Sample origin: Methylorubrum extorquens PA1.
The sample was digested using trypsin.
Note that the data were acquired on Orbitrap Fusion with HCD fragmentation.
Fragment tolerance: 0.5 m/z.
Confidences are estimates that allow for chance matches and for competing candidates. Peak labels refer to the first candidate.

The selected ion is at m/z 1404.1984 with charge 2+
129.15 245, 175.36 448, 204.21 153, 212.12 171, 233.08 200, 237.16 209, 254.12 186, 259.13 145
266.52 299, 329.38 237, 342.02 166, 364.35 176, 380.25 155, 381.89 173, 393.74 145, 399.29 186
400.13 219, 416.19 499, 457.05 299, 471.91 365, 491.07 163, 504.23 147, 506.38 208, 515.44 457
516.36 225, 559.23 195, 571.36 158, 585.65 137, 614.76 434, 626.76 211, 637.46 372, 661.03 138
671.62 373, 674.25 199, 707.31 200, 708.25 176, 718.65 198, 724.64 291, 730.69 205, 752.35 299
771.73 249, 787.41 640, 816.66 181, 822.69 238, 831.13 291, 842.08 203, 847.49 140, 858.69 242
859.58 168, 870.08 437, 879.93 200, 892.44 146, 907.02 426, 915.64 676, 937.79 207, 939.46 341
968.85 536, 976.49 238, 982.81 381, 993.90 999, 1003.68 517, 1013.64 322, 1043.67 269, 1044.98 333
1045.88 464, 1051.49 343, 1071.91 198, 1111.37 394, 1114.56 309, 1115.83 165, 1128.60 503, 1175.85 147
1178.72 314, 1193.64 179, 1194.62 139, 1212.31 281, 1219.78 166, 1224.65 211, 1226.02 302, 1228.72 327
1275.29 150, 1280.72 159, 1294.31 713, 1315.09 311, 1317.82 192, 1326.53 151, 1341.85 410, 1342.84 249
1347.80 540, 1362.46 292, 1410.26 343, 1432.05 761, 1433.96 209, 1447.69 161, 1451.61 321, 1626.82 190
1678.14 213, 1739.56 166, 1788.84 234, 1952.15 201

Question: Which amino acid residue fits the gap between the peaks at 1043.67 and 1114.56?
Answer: Gap 70.89: alanine (A), residue mass 71.04.

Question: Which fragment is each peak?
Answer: 175.36 -> y1; 212.12 -> b2; 399.29 -> y4-17; 400.13 -> b4; 416.19 -> y4; 515.44 -> y5; 614.76 -> y6; 671.62 -> y13(2+); 858.69 -> y8; 859.58 -> y8 iso1; 915.64 -> y9; 1003.68 -> b10-17; 1043.67 -> y10; 1114.56 -> y11; 1228.72 -> y12; 1341.85 -> y13; 1342.84 -> y13 iso1

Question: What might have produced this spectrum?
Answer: NPSTGESALYGEFLINAQGEDVVAGIR - secure

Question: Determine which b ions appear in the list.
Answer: b2 and b4.

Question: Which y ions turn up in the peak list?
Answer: y1, y4, y5, y6, y8, y9, y10, y11, y12 and y13.